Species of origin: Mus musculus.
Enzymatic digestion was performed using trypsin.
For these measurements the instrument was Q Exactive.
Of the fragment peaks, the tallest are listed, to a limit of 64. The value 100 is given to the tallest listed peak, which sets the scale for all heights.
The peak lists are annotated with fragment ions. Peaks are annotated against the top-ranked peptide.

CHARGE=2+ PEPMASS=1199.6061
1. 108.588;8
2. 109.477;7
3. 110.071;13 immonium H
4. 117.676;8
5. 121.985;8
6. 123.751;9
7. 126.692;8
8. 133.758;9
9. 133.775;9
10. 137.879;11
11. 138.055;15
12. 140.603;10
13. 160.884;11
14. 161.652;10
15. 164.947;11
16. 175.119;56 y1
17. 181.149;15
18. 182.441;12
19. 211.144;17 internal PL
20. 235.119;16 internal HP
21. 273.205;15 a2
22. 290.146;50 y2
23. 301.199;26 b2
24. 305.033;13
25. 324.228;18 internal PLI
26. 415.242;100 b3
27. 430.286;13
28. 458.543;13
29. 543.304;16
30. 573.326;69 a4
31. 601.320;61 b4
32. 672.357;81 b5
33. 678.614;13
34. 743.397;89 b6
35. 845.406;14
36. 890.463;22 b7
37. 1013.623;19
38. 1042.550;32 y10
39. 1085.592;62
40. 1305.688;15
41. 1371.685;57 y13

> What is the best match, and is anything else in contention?
[+144.1021]-GVNWAAFHPTMPLIVSGADDR [near certain, 99%]

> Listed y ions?
y1, y2, y10 and y13.